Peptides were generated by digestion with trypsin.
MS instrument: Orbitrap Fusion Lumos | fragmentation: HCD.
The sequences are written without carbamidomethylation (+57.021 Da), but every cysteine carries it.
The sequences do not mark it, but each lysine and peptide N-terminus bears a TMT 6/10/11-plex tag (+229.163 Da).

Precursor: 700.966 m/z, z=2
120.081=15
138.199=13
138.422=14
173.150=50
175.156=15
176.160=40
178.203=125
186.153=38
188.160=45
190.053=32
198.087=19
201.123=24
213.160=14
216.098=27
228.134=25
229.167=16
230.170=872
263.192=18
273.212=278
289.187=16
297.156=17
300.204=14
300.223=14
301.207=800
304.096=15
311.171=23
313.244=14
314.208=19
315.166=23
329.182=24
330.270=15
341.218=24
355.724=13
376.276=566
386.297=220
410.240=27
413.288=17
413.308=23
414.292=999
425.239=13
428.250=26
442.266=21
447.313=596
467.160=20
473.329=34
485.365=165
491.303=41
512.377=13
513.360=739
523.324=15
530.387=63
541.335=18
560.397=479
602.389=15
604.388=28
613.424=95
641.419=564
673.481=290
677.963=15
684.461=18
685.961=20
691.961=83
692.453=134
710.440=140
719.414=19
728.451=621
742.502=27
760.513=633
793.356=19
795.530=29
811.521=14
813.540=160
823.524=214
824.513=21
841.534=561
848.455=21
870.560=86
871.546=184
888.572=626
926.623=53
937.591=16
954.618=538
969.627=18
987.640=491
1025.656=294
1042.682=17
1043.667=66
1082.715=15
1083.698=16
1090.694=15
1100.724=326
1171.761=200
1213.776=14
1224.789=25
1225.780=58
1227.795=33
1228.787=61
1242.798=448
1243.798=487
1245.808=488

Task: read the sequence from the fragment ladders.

The precursor is at m/z 700.966, its charge is 2+, and its neutral mass is 1399.917 Da.

y ions read from the C-terminal end; the starting point is water plus a proton (19.018):
y1 376.276: +357.258 = K(+229.16)
y2 447.313: +71.037 = A
y3 560.397: +113.084 = L/I
y4 673.481: +113.084 = L/I
y5 760.513: +87.032 = S
y6 888.572: +128.059 = Q
y7 987.640: +99.068 = V
y8 1100.724: +113.084 = L/I
Intact peptide (MH+) less the final y ion: 300.20 = A with the terminal +229.16

b ladder, read from the N-terminal end, beginning with a proton (1.007):
b1 301.207: +300.200 = A with the terminal +229.16
b2 414.292: +113.085 = L/I
b3 513.360: +99.068 = V
b4 641.419: +128.059 = Q
b5 728.451: +87.032 = S
b6 841.534: +113.083 = L/I
b7 954.618: +113.084 = L/I
b8 1025.656: +71.038 = A
What is left from the last b ion to MH+ less water: 357.26 = K(+229.16)

The peptide assignment is ALVQSLLAK, for which the calculated mass is 1399.917 Da. These steps cannot tell L from I.

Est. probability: 99%
Explained peaks: 198.087 is int. QS-H2O; 201.123 is int. SL; 213.160 is int. LV; 216.098 is int. QS; 228.134 is int. VQ; 230.170 is whole tag; 273.212 is a1+; 297.156 is int. VQS-H2O; 301.207 is b1+; 311.171 is int. QSL-H2O; 314.208 is int. SLL; 315.166 is int. VQS; 329.182 is int. QSL; 341.218 is int. LVQ; 376.276 is y1+; 386.297 is a2+; 414.292 is b2+; 428.250 is int. LVQS; 442.266 is int. QSLL; 447.313 is y2+; 485.365 is a3+; 513.360 is b3+; 560.397 is y3+; 613.424 is a4+; 641.419 is b4+; 673.481 is y4+; 691.961 is p-H2O++; 692.453 is p-NH3++; 710.440 is b5-H2O+; 728.451 is b5+; 742.502 is y5-H2O+; 760.513 is y5+; 813.540 is a6+; 823.524 is b6-H2O+; 824.513 is b6-NH3+; 841.534 is b6+; 870.560 is y6-H2O+; 871.546 is y6-NH3+; 888.572 is y6+; 926.623 is a7+; 937.591 is b7-NH3+; 954.618 is b7+; 969.627 is y7-H2O+; 987.640 is y7+; 1025.656 is b8+; 1082.715 is y8-H2O+; 1083.698 is y8-NH3+; 1100.724 is y8+